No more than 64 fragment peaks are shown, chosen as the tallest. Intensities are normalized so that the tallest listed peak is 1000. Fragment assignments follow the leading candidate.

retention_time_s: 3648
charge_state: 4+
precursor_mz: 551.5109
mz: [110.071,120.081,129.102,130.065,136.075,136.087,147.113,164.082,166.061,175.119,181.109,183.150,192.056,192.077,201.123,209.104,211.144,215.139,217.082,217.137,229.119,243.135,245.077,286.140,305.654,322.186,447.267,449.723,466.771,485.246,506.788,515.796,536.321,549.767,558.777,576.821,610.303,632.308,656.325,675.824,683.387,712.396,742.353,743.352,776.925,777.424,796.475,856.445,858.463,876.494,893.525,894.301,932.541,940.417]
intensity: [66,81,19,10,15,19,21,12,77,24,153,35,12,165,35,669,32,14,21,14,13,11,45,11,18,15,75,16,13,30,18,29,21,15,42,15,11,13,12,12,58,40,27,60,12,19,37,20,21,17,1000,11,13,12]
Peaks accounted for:
110.071,imm. H
120.081,imm. F
129.102,y1-H2O
147.113,y1
183.150,a2
211.144,b2
305.654,b5++
449.723,y8++
485.246,y9++
549.767,y10-H2O++
558.777,y10++
610.303,b5
632.308,y11++
675.824,y12++
940.417,b8
Possible identities:
1) PLHFDENSFFAGDKNEAHK, probability 90%
Molecular formula: C99H139N27O31; Theoretical neutral mass: 2202.0130 Da; Mass error: +0.7 ppm; Source protein: ERO1-like protein alpha (Ero1a, Q8R180); Residues: 351-369; Termini: one end was not made by the enzyme; Stretches of unproven order: P1-L2, H3-D5, E6-N7, G12-H18

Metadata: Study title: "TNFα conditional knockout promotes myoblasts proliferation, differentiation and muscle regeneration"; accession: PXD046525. The biological source of the sample is Mus musculus. The sample: material: primary myoblasts; genotype: floxed control (Tnf flox); time: 2 days differentiation; extract: cytoplasmic protein fraction. Protein digestion was performed with trypsin. Peptides were fragmented with HCD and the spectra were recorded on Orbitrap Exploris 480.